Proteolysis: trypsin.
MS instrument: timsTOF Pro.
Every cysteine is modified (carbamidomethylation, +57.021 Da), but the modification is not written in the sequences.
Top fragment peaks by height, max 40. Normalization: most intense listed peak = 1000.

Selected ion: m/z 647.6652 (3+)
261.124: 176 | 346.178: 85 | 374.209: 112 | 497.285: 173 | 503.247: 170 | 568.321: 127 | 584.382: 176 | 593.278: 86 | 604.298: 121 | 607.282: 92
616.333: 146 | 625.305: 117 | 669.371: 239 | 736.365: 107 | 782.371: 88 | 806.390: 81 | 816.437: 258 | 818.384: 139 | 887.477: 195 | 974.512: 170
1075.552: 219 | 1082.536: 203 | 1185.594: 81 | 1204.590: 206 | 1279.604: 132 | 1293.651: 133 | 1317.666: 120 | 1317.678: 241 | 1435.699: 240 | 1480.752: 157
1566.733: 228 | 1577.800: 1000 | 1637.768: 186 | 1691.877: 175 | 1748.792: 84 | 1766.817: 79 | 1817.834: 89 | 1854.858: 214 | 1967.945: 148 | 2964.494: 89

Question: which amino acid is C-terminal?
K, lysine.

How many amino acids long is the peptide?
It contains 17 residues.

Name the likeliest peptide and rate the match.
YSLPYIETSAFTAHNVK - high, 99%

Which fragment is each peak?
261.124 (int. PY) | 346.178 (b3-H2O) | 374.209 (int. LPY) | 497.285 (y4) | 503.247 (int. PYIE) | 568.321 (y5) | 604.298 (int. PYIET) | 669.371 (y6) | 782.371 (b14-H2O++) | 816.437 (y7) | 887.477 (y8) | 974.512 (y9) | 1075.552 (y10) | 1204.590 (y11) | 1317.678 (y12) | 1480.752 (y13) | 1577.800 (y14)

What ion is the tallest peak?
The signal at m/z 1577.800 is annotated y14: the last 14 residues (PYIETSAFTAHNVK), charge 1+.

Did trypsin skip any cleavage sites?
No missed cleavages.

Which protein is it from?
Small monomeric GTPase (JYZ213_LOCUS33801, A0A815FP25, Adineta steineri), residues 181 to 197; the same sequence is also encoded elsewhere (other genes: 2).

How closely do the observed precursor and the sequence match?
Theoretical m/z 647.6633; mass error +3.0 ppm.